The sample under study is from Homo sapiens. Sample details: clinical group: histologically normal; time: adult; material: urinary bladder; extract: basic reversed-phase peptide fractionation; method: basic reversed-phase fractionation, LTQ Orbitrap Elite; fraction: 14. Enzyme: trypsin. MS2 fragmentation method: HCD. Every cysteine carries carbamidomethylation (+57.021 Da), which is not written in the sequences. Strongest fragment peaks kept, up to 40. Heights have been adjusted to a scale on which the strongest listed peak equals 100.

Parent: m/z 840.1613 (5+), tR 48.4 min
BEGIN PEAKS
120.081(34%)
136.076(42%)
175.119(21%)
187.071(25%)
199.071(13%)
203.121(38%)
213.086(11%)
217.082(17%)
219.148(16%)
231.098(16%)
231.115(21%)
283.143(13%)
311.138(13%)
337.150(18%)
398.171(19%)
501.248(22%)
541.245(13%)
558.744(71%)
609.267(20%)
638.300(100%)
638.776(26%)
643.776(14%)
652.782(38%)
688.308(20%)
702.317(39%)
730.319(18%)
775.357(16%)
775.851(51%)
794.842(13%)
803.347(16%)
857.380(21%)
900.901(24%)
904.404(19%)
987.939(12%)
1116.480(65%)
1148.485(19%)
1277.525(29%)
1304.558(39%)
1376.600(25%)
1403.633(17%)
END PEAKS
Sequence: QPQEN(deam)TTHVEEVTEAGDSEGEQSYFVSTPDEHPGGHDR, probability 55% or QPQ(deam)ENTTHVEEVTEAGDSEGEQSYFVSTPDEHPGGHDR, probability 20% or Q(deam)PQENTTHVEEVTEAGDSEGEQSYFVSTPDEHPGGHDR, probability 10%
From protein: Synemin (SYNM, O15061); Position in protein: 807-844; Organism: Homo sapiens; Precursor neutral mass: 4195.770 Da
Peak labels, taking the likeliest candidate: 638.300 -> y_6, 558.744 -> y_10++, 1116.480 -> y_10, 775.851 -> y_14++, 136.076 -> immonium Y, 1304.558 -> y_12, 702.317 -> y_13++, 652.782 -> y_12++, 120.081 -> immonium F, 1277.525 -> b_11-NH3, 638.776 -> b_11-H2O++, 187.071 -> int EG, 1376.600 -> b_12-NH3, 900.901 -> y_16++, 857.380 -> y_15++, 175.119 -> y_1, 688.308 -> b_12-H2O++, 609.267 -> y_11++, 398.171 -> int SYF, 1148.485 -> b_10-NH3, 904.404 -> y_8, 337.150 -> b_3-NH3, 1403.633 -> y_13, 217.082 -> int N(deam)T, 231.098 -> int TE, 775.357 -> y_7, 803.347 -> b_14-H2O++, 643.776 -> y_12-H2O++, 541.245 -> y_5, 311.138 -> y_6-NH3++, 199.071 -> int N(deam)T-H2O, 213.086 -> int PD